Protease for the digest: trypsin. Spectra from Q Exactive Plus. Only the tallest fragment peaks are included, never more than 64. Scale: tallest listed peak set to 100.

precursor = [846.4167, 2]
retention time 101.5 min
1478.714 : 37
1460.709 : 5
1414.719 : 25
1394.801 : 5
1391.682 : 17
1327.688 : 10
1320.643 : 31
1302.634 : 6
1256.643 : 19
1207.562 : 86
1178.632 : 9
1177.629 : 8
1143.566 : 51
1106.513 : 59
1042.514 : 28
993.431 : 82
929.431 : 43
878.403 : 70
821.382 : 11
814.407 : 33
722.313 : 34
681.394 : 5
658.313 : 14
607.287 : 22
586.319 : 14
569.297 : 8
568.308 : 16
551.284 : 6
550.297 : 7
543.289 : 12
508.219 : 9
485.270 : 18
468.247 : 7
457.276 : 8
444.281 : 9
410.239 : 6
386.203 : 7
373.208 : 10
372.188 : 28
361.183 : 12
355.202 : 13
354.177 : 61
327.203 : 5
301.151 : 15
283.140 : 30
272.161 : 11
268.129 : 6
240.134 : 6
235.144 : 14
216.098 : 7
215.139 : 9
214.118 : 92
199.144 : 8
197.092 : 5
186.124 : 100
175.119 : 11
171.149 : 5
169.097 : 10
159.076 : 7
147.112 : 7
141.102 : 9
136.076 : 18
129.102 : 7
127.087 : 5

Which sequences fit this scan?
NVSALTLDGVDVM[Oxidation]GER [very strong, 99%]

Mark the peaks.
159.076 is internal SA, 175.119 is y1, 186.124 is a2, 197.092 is b2-NH3, 214.118 is b2, 215.139 is internal LT, 272.161 is internal SAL, 283.140 is b3-H2O, 301.151 is b3, 354.177 is b4-H2O, 361.183 is y3, 372.188 is b4, 373.208 is internal SALT, 457.276 is a5, 468.247 is b5-NH3, 485.270 is b5, 508.219 is y4, 543.289 is y5-CH4SO, 568.308 is b6-H2O, 569.297 is b6-NH3, 586.319 is b6, 607.287 is y5, 658.313 is y6-CH4SO, 681.394 is b7-H2O, 722.313 is y6, 814.407 is y8-CH4SO, 821.382 is y7, 878.403 is y8, 929.431 is y9-CH4SO, 993.431 is y9, 1042.514 is y10-CH4SO, 1106.513 is y10, 1143.566 is y11-CH4SO, 1207.562 is y11, 1256.643 is y12-CH4SO, 1302.634 is y12-H2O, 1320.643 is y12, 1327.688 is y13-CH4SO, 1391.682 is y13, 1414.719 is y14-CH4SO, 1460.709 is y14-H2O, 1478.714 is y14

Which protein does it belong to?
DUF676 domain-containing protein (Q9LU56), residues 73 to 88; number of other genes with the same peptide: 3.

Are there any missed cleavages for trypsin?
No.